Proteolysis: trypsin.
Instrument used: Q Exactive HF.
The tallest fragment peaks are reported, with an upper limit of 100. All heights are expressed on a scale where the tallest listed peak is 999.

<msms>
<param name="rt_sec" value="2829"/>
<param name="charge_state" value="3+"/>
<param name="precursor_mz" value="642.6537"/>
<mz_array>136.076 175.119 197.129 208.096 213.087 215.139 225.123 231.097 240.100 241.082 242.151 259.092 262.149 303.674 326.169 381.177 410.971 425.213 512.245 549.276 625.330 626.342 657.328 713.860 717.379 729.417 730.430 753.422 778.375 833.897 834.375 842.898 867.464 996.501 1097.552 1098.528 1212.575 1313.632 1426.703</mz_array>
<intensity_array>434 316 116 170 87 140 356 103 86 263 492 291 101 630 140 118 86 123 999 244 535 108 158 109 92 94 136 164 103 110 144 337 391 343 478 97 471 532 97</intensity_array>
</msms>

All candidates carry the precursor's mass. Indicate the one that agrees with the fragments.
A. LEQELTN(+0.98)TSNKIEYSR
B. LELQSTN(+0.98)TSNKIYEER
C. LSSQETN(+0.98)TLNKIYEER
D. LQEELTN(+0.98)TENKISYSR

D, that is, LQEELTN(+0.98)TENKISYSR. b and y ions that find a matching peak: 12 for A, 1 for B, 1 for C and 18 for D.

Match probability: 99%
Ion assignments: y1 (175.119), y2 (262.149), y3 (425.213), y4 (512.245), y5 (625.330), y6 (753.422), y7 (867.464), y8 (996.501), y9 (1097.552), y9++ (549.276), y10 (1212.575), y11 (1313.632), y11++ (657.328), y12 (1426.703), y12++ (713.860), y13++ (778.375), y14++ (842.898), b2 (242.151), y14-H2O++ (833.897), y14-NH3++ (834.375), b2-NH3 (225.123), int. LT-H2O (197.129), int. TE-H2O (213.087), int. LT (215.139), int. TE (231.097), int. EE-H2O (241.082), int. EE (259.092), imm. Y (136.076)